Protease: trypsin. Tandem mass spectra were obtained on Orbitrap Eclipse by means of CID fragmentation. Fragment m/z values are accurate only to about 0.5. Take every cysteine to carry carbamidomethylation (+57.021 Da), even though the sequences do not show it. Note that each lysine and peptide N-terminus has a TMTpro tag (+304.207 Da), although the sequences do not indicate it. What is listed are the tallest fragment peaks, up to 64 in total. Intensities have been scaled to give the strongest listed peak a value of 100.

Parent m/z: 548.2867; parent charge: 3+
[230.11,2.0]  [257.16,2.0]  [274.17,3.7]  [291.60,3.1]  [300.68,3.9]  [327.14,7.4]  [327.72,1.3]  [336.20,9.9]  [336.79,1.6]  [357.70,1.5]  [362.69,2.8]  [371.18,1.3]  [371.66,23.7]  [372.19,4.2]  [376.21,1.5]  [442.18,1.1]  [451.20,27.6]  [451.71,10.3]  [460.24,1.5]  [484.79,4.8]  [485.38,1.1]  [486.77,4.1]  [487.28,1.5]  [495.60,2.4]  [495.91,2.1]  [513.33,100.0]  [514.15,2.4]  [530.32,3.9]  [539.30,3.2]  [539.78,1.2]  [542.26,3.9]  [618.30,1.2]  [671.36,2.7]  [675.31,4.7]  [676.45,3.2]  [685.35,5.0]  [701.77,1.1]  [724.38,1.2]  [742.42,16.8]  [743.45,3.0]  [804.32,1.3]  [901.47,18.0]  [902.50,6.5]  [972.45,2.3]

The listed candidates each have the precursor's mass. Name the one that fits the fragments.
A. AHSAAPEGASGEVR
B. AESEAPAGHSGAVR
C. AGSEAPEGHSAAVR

A. Counting the matched b and y ions gives 19 for A, 3 for B and 3 for C.

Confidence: 0.99
Matched peaks:
y2 274.17
y7 675.31
y9 901.47
y9(2+) 451.20
y10 972.45
y10(2+) 486.77
b1 376.21
b4 671.36
b4(2+) 336.20
b5 742.42
b5(2+) 371.66
b7(2+) 484.79
b12(2+) 685.35
y5-NH3 530.32
b2 or b8(2+) 513.33
b5 isotope 743.45
y9 isotope 902.50